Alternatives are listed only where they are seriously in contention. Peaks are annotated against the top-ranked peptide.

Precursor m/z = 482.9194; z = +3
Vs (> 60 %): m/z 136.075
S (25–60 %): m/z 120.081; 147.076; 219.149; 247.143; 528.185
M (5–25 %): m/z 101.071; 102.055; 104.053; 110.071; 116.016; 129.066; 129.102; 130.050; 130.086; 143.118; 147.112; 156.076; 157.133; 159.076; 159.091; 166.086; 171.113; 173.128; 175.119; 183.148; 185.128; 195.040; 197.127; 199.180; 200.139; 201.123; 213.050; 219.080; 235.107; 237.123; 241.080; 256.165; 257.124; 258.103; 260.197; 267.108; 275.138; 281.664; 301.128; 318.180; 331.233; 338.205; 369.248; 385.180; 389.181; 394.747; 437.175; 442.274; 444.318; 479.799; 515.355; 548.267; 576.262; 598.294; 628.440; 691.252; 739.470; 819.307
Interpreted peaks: imm. Q at 101.07; imm. E at 102.06; imm. H at 110.07; y1-H2O at 129.10; y1-NH3 at 130.09; imm. Y at 136.08; y1 at 147.11; ALA internal at 256.17; y2 at 260.20; b2 at 267.11; y3 at 331.23; IALA internal at 369.25; y4 at 444.32; y5 at 515.36; b4 at 528.19; y6 at 628.44; b5 at 691.25; y7-NH3 at 739.47; b6 at 819.31
Sequence: HETC[Carbamidomethyl]YQIALAIK
Estimated confidence: 99%
Elemental formula: C64H103N17O19S | Matched intensity: 41% | Bonds covered: 9 of 11 | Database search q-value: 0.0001

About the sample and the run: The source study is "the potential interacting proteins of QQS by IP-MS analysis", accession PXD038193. Source species: Arabidopsis thaliana. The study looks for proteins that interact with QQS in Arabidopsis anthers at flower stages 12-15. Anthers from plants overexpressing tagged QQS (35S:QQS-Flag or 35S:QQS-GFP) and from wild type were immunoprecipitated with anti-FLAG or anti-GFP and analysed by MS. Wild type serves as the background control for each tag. Sample details: material: anthers; time: flower stage 12-15; genotype: wild type; extract: anti-FLAG immunoprecipitation. The digest was prepared with trypsin. Fragmentation: HCD; instrument: LTQ.